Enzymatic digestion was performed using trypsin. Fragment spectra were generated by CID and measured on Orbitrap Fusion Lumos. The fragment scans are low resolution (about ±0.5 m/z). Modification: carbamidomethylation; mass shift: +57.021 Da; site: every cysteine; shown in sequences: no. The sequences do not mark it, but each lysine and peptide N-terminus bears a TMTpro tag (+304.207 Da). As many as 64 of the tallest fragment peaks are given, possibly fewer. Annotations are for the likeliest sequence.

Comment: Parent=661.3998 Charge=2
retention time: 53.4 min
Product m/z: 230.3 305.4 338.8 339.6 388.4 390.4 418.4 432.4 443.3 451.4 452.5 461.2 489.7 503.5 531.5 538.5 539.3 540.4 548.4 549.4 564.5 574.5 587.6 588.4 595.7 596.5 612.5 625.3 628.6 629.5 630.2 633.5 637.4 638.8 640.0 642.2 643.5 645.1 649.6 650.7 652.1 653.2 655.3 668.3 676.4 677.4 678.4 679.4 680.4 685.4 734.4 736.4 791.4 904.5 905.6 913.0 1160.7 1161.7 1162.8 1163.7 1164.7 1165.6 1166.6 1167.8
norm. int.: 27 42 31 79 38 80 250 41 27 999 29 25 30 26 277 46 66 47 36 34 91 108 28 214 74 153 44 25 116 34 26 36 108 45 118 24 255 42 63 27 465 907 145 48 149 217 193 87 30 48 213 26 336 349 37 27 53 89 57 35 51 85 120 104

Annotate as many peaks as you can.
y5 443.3; y7 637.4; y8 734.4; y9 791.4; y10 904.5; b1 418.4; b2 531.5; b3 588.4; b4 685.4; a1 390.4; a2 503.5; prec-18(2+) 652.1; prec-17(2+) 653.2; y10 isotope 905.6

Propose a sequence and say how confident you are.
{"LLGPPPPGGGR": "99%"}

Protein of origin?
Pre-B-cell leukemia transcription factor 2 (PBX2, P40425), residues 5 to 15.

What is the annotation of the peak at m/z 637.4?
m/z 637.4 is labelled y7, which refers to the last 7 residues (PPPGGGR), charge 1+.

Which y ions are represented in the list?
y5, y7, y8, y9 and y10.